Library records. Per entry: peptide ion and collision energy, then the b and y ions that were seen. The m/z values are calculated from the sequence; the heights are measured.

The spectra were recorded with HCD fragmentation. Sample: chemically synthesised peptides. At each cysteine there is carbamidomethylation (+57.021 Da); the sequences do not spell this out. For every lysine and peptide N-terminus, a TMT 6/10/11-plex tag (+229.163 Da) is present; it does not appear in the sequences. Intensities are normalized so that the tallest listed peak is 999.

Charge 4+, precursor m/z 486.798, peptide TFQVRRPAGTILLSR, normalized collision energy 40
1. pk 175.1190 839 y_1
2. pk 262.1510 330 y_2
3. pk 301.2052 40 y_5 2+
4. pk 331.2179 230 b_1
5. pk 339.8767 40 b_6 3+
6. pk 372.2276 50 b_7 3+
7. pk 375.2350 729 y_3
8. pk 431.2608 80 b_5 2+
9. pk 448.5964 220 b_10 3+
10. pk 464.2847 30 y_9 2+
11. pk 478.2863 190 b_2
12. pk 486.2910 410 b_11 3+
13. pk 488.3191 999 y_4
14. pk 509.3114 70 b_6 2+
15. pk 523.9857 160 b_12 3+
16. pk 542.3353 40 y_10 2+
17. pk 561.6804 30 b_13 3+
18. pk 590.6911 50 b_14 3+
19. pk 601.4032 220 y_5
20. pk 606.3448 200 b_3
21. pk 672.3909 130 b_10 2+
22. pk 702.4509 60 y_6
23. pk 705.4133 70 b_4
24. pk 728.9329 120 b_11 2+
25. pk 759.4723 90 y_7
26. pk 785.4750 30 b_12 2+
27. pk 830.5094 50 y_8
28. pk 927.5622 160 y_9

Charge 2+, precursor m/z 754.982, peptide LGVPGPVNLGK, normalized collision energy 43
1. pk 343.2543 290 b_1
2. pk 376.2757 110 y_1
3. pk 400.2757 999 b_2
4. pk 433.2972 290 y_2
5. pk 499.3441 330 b_3
6. pk 505.8134 20 y_8 2+
7. pk 546.3813 130 y_3
8. pk 653.4184 50 b_5
9. pk 660.4242 170 y_4
10. pk 759.4926 20 y_5
11. pk 856.5453 70 y_6
12. pk 913.5668 60 y_7
13. pk 963.5825 10 b_8
14. pk 1010.6196 150 y_8

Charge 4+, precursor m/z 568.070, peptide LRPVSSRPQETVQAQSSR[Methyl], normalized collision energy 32
1. pk 189.1346 440 y_1
2. pk 250.1813 549 b_2 2+
3. pk 276.1666 60 y_2
4. pk 342.5521 90 b_7 3+
5. pk 345.6801 60 y_6 2+
6. pk 363.1987 440 y_3
7. pk 417.5892 70 b_9 3+
8. pk 460.6034 400 b_10 3+
9. pk 491.2572 519 y_4
10. pk 494.2860 330 b_11 3+
11. pk 499.3554 120 b_2
12. pk 513.3245 120 b_7 2+
13. pk 527.3088 340 b_12 3+
14. pk 558.6237 170 y_15 3+
15. pk 561.8509 120 b_8 2+
16. pk 562.2944 999 y_5
17. pk 569.9949 829 b_13 3+
18. pk 590.9746 130 y_16 3+
19. pk 593.6740 450 b_14 3+
20. pk 622.8151 100 y_11 2+
21. pk 636.3602 280 b_15 3+
22. pk 665.3708 170 b_16 3+
23. pk 690.3529 669 y_6
24. pk 740.9253 70 b_11 2+
25. pk 744.3817 80 y_13 2+
26. pk 787.8977 200 y_14 2+
27. pk 789.4213 200 y_7
28. pk 790.4595 220 b_12 2+
29. pk 854.4888 150 b_13 2+
30. pk 885.9583 300 y_16 2+
31. pk 890.0074 70 b_14 2+
32. pk 890.4690 200 y_8

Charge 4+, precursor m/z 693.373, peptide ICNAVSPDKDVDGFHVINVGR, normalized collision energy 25
1. pk 175.1190 59 y_1
2. pk 232.1404 39 y_2
3. pk 331.2088 20 y_3
4. pk 343.2543 39 b_1
5. pk 397.7352 431 y_7 2+
6. pk 445.2518 157 y_4
7. pk 471.2694 20 y_8 2+
8. pk 499.7802 823 y_9 2+
9. pk 503.2849 39 b_2
10. pk 557.2936 39 y_10 2+
11. pk 558.3358 646 y_5
12. pk 562.3159 176 y_13 3+
13. pk 606.8278 196 y_11 2+
14. pk 617.3278 118 b_3
15. pk 633.0092 176 y_15 3+
16. pk 657.4042 568 y_6
17. pk 662.0198 157 y_16 3+
18. pk 688.3650 353 b_4
19. pk 695.0427 39 y_17 3+
20. pk 705.3629 901 b_15 3+
21. pk 738.3857 470 b_16 3+
22. pk 776.0804 118 b_17 3+
23. pk 779.9186 215 b_10 2+
24. pk 787.4333 137 b_5
25. pk 794.4631 118 y_7
26. pk 810.0795 39 y_20 3+
27. pk 814.0947 39 b_18 3+
28. pk 829.4528 59 b_11 2+
29. pk 842.9703 39 y_13 2+
30. pk 866.1246 59 b_20 3+
31. pk 874.4654 78 b_6
32. pk 886.9663 999 b_12 2+
33. pk 900.4837 39 y_14 2+
34. pk 915.4771 176 b_13 2+
35. pk 941.5316 39 y_8
36. pk 949.0101 274 y_15 2+
37. pk 989.0112 568 b_14 2+
38. pk 992.5261 333 y_16 2+
39. pk 1042.0603 78 y_17 2+
40. pk 1057.5406 39 b_15 2+
41. pk 1086.5452 78 b_8

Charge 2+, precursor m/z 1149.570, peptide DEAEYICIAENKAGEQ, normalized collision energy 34
1. pk 147.0764 40 y_1
2. pk 345.1971 460 b_1
3. pk 474.2397 500 b_2
4. pk 545.2769 370 b_3
5. pk 674.3195 999 b_4
6. pk 761.4355 180 y_5
7. pk 837.3828 829 b_5
8. pk 875.4784 310 y_6
9. pk 947.9847 330 b_12 2+
10. pk 950.4669 480 b_6
11. pk 983.5032 210 b_13 2+
12. pk 1004.5210 190 y_7
13. pk 1012.0140 120 b_14 2+
14. pk 1075.5581 380 y_8
15. pk 1076.5353 410 b_15 2+
16. pk 1110.4974 350 b_7
17. pk 1188.6422 140 y_9
18. pk 1223.5815 190 b_8
19. pk 1294.6187 120 b_9
20. pk 1348.6729 290 y_10
21. pk 1423.6613 80 b_10
22. pk 1461.7568 100 y_11
23. pk 1537.7042 50 b_11
24. pk 1624.8202 80 y_12
25. pk 1753.8628 30 y_13
26. pk 1824.8999 30 y_14